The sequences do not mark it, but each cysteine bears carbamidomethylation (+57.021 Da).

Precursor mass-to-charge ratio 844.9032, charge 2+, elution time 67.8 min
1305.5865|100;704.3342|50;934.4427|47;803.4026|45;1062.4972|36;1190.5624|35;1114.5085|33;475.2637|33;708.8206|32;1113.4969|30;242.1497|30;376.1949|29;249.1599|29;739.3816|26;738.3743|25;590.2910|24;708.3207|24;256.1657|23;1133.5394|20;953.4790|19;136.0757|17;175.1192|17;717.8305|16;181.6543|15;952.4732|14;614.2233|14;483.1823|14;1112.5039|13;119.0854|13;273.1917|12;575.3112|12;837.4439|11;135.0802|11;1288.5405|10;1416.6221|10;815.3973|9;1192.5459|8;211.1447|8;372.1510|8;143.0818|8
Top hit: GDKLYCDVYVDSVR
Confidence: 99%
Elemental formula: C73H113N19O25S
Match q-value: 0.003
Observed mass: 1687.792 Da
Residues the ladder does not order: G1-Y5, V10-S12
Interpreted peaks:
1114.5085 → b9
708.8206 → b12++ isotope
738.3743 → y6
708.3207 → b12++
136.0757 → Y immonium
175.1192 → y1
952.4732 → y8
1112.5039 → y9
575.3112 → y5
837.4439 → y7

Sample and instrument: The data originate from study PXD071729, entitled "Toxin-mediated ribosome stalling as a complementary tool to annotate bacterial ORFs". The sample under study is from Mycobacterium tuberculosis H37Rv. The protein sample was treated with trypsin for digestion. Measured on Orbitrap Eclipse.